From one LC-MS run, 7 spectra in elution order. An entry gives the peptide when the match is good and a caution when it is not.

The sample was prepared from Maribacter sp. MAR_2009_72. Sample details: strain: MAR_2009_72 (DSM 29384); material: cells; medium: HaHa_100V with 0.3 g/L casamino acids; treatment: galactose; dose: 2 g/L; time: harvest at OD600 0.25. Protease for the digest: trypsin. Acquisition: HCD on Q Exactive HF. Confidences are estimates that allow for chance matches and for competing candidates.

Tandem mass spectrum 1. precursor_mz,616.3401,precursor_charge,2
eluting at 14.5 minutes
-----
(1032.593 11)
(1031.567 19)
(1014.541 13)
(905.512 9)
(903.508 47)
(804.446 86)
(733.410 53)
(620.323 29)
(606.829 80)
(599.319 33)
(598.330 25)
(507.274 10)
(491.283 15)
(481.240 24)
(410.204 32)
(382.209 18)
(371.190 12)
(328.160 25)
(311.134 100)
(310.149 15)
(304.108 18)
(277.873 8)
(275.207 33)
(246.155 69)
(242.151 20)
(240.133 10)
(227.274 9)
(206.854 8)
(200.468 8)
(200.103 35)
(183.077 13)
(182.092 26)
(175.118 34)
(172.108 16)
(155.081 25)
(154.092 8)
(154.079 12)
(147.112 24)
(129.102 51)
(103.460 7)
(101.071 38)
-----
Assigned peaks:
  147.112 y_1+ +K
  275.207 y_2+ +K
  491.283 y_4+ +SE
  620.323 y_5+ +E
  733.410 y_6+ +I
  804.446 y_7+ +A
  903.508 y_8+ +V
  1031.567 y_9+ +Q
  200.103 b_2+ +QA
  328.160 b_3+ +Q
  129.102 y_1-H2O+
  1014.541 y_9-NH3+
  182.092 b_2-H2O+
  183.077 b_2-NH3+
  310.149 b_3-H2O+
  311.134 b_3-NH3+
  410.204 b_4-NH3+
  481.240 b_5-NH3+
  101.071 a_1+
  172.108 a_2+
  606.829 prec-H2O++
Shortlist:
- QAQVAIESEKK picked at isotope +1	very strong, 99%
Molecular formula: C52H91N15O19; Matched intensity: 69%; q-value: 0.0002

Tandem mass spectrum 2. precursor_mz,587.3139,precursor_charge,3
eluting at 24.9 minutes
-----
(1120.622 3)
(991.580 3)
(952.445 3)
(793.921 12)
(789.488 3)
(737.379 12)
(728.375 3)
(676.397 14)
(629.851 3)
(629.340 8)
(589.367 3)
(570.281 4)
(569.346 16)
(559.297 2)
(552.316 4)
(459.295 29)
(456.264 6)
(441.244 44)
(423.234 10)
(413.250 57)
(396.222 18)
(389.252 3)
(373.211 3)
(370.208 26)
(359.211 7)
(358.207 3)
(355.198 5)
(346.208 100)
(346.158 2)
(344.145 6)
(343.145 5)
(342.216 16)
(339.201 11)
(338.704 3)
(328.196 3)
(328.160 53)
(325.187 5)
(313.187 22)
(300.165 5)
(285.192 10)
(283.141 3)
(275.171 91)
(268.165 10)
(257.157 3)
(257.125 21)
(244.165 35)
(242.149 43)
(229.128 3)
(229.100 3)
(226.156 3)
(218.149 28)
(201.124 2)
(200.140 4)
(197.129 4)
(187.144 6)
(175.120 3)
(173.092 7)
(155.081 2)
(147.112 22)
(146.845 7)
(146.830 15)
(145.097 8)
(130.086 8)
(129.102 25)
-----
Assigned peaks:
  147.112 y_1+ +K
  389.252 y_3+ +NK
  589.367 y_5+ +SL
  676.397 y_6+ +S
  338.704 y_6++
  789.488 y_7+ +I
  991.580 y_9+ +TT
  1120.622 y_10+ +E
  629.340 y_11++ +H
  737.379 y_13++ +SE
  793.921 y_14++ +I
  173.092 b_2+ +AT
  373.211 b_4+ +IS
  129.102 y_1-H2O+
  130.086 y_1-NH3+
  728.375 y_13-H2O++
  155.081 b_2-H2O+
  268.165 b_3-H2O+
  355.198 b_4-H2O+
  952.445 b_9-H2O+
  145.097 a_2+
Shortlist:
- ATISEHETTISSLNKK picked at isotope +1	very strong, 99%
Molecular formula: C74H127N21O28; Matched intensity: 18%; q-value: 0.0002

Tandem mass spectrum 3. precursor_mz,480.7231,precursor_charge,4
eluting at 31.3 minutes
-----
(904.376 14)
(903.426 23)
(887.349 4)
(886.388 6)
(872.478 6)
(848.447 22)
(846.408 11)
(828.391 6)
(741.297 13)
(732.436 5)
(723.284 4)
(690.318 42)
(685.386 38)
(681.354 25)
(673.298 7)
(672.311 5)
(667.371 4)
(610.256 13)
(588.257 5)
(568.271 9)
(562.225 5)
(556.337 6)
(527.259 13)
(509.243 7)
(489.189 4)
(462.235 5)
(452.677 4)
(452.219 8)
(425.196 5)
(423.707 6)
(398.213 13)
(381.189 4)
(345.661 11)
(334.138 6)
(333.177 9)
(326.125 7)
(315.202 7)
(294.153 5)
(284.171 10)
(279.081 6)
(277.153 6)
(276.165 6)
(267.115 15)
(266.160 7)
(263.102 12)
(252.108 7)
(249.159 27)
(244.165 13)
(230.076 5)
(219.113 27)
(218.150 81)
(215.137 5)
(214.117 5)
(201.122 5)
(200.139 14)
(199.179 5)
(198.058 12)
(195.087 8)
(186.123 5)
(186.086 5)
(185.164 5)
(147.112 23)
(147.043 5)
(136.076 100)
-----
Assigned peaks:
  147.112 y_1+ +K
  284.171 y_2+ +H
  398.213 y_3+ +N
  527.259 y_4+ +E
  690.318 y_5+ +Y
  345.661 y_5++
  846.408 y_7+ +GV
  423.707 y_7++
  903.426 y_8+ +G
  452.219 y_8++
  489.189 b_4+
  588.257 b_5+ +V
  266.160 y_2-H2O+
  381.189 y_3-NH3+
  509.243 y_4-H2O+
  672.311 y_5-H2O+
  673.298 y_5-NH3+
  828.391 y_7-H2O+
  267.115 a_2+
  195.087 GH internal
  214.117 GGV internal
  230.076 NN(deam) internal
  252.108 NH internal
  294.153 GHV internal
  326.125 MGH internal
  425.196 MGHV internal
  136.076 Y immonium
Shortlist:
- YMGHVSNN(deam)IGGVYENHK	weak, 50%
- YMGHVSN(deam)NIGGVYENHK	weak, 45%
These differ only in where the modification sits.

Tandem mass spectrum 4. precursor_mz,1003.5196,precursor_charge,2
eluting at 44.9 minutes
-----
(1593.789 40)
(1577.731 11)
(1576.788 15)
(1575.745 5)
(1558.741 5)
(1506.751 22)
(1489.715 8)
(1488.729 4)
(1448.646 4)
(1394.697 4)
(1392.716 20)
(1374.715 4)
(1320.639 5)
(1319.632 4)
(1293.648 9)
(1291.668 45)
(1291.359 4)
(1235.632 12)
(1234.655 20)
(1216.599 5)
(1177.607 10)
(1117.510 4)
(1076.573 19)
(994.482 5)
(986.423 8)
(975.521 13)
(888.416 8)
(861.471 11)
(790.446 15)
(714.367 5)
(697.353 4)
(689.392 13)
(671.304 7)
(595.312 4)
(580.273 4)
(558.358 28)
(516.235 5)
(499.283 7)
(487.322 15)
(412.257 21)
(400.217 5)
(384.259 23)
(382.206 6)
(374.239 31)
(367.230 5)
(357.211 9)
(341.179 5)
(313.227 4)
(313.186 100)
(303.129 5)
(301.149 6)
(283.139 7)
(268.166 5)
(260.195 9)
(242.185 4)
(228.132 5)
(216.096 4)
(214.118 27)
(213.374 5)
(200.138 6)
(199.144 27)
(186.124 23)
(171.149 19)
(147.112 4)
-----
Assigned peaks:
  147.112 y_1+ +K
  260.195 y_2+ +L
  374.239 y_3+ +N
  487.322 y_4+ +I
  558.358 y_5+ +A
  689.392 y_6+ +M
  790.446 y_7+ +T
  861.471 y_8+ +A
  975.521 y_9+ +N
  1076.573 y_10+ +T
  1177.607 y_11+ +T
  1234.655 y_12+ +G
  1291.668 y_13+ +G
  1392.716 y_14+ +T
  1506.751 y_15+ +N
  1593.789 y_16+ +S
  199.144 b_2+ +VV
  313.186 b_3+ +N
  412.257 b_4+ +V
  499.283 b_5+ +S
  714.367 b_7+ +NT
  242.185 y_2-H2O+
  357.211 y_3-NH3+
  1374.715 y_14-H2O+
  1488.729 y_15-H2O+
  1489.715 y_15-NH3+
  1576.788 y_16-NH3+
  595.312 b_6-H2O+
  697.353 b_7-NH3+
  171.149 a_2+
  384.259 a_4+
  186.124 VN-CO internal
  200.138 IN-CO internal
  214.118 VN internal
  216.096 NT internal
  228.132 IN internal
  283.139 NVS-H2O internal
  301.149 NVS internal
  303.129 SNT internal
  400.217 VNVS internal
Shortlist:
- VVNVSNTGGTTNATMAINLK picked at isotope +1	very strong, 99%
Molecular formula: C83H145N25O30S; Matched intensity: 82%; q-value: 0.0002

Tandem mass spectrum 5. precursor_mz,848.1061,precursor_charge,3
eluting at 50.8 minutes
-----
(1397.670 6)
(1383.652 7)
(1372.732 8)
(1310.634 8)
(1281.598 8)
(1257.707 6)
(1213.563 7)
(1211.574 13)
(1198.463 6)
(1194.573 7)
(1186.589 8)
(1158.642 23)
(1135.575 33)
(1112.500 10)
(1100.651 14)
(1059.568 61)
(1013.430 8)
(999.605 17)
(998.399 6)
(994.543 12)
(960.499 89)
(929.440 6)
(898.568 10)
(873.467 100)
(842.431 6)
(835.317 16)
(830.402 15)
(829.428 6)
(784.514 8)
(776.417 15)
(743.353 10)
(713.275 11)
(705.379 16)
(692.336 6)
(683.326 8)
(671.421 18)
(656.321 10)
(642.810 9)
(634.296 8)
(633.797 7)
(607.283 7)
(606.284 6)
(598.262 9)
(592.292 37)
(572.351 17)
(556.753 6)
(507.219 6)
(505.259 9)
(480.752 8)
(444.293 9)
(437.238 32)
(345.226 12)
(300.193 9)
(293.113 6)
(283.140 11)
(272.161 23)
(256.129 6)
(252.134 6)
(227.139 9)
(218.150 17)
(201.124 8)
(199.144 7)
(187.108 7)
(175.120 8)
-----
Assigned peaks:
  218.150 y_2+ +AK
  505.259 y_5+ +TAD
  592.292 y_6+ +S
  705.379 y_7+ +I
  776.417 y_8+ +A
  873.467 y_9+ +P
  437.238 y_9++
  960.499 y_10+ +S
  480.752 y_10++
  1059.568 y_11+ +V
  1158.642 y_12+ +V
  1257.707 y_13+ +V
  1372.732 y_14+ +D
  1135.575 y_22++
  272.161 b_3+ +VAT
  1383.652 b_13+
  692.336 b_13++
  201.124 y_2-NH3+
  633.797 b_12-H2O++
  683.326 b_13-H2O++
  187.108 VS internal
  199.144 VV internal
  256.129 SPA internal
  283.140 PAN internal
  598.262 PANWE internal
  634.296 b_12-H2O++ isotope
Shortlist:
- VATPANWEN(deam)GKDVVVSPAISTADAK picked at isotope +1	moderate, 70%
- VATPAN(deam)WENGKDVVVSPAISTADAK picked at isotope +1	very weak, 15%

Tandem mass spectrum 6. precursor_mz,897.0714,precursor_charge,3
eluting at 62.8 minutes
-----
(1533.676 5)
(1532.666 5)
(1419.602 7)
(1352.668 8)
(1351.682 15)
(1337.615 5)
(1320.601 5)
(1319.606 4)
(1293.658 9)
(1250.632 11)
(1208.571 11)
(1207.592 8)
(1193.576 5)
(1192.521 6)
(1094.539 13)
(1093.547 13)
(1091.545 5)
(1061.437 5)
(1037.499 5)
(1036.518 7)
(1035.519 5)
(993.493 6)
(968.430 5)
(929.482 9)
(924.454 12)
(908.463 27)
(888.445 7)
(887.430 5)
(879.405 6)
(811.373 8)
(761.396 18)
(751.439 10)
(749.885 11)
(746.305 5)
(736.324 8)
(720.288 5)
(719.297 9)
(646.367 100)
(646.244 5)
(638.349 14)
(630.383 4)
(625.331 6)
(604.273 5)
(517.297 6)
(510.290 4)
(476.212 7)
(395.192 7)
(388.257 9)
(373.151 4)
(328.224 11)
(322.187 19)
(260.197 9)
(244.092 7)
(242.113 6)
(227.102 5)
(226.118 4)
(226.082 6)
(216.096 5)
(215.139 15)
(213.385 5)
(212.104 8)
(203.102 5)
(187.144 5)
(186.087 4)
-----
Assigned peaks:
  322.187 y_2+ +FR
  646.367 y_5+ +PNI
  761.396 y_6+ +D
  908.463 y_7+ +F
  1036.518 y_8+ +Q
  1093.547 y_9+ +G
  1208.571 y_10+ +N(deam)
  1337.615 y_11+ +E
  203.102 b_2+ +TT
  736.324 b_7+
  1319.606 y_11-H2O+
  1320.601 y_11-NH3+
  968.430 y_16-NH3++
  242.113 b_3-H2O+
  476.212 b_5-H2O+
  604.273 b_6-H2O+
  719.297 b_7-NH3+
  186.087 GQ internal
  212.104 NP internal
  216.096 NE-CO internal
  226.082 NE-H2O internal
  227.102 PE internal
  244.092 NE internal
Shortlist:
- TTGYAQNPEFQNEN(deam)GQFDPNIFR picked at isotope +1	strong, 85%
Molecular formula: C118H166N32O41; Matched intensity: 49%

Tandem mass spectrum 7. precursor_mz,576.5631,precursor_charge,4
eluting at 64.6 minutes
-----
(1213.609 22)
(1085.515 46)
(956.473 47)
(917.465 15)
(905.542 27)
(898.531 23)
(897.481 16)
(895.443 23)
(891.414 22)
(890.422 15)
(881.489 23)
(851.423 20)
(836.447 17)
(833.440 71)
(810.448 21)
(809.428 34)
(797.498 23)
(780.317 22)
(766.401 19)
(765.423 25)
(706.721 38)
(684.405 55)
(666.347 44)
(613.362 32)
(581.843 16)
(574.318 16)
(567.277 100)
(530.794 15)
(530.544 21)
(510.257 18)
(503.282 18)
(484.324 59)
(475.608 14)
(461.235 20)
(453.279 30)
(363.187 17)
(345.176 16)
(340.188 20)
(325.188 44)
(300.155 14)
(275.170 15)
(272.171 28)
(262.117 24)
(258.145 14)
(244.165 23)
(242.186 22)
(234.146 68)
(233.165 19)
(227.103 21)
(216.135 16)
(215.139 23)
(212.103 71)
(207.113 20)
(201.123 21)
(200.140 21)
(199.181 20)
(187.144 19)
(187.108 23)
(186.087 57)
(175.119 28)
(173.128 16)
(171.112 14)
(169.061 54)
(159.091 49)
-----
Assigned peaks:
  234.146 y_2+ +SK
  363.187 y_3+ +E
  567.277 y_5+ +GF
  666.347 y_6+ +V
  956.473 y_8+ +FE(me)
  1085.515 y_9+ +E
  1213.609 y_10+ +K
  833.440 y_14++
  706.721 y_18+++
  186.087 b_2+ +AN
  216.135 y_2-H2O+
  345.176 y_3-H2O+
  169.061 b_2-NH3+
  810.448 b_14-H2O++
  300.155 E(me)VG internal
  325.188 PNL internal
  340.188 PEL internal
  453.279 PNLK internal
Shortlist:
- ANPNLKPELLKEFE(me)VGFESK	strong, 85%
Molecular formula: C106H167N25O32; Matched intensity: 40%; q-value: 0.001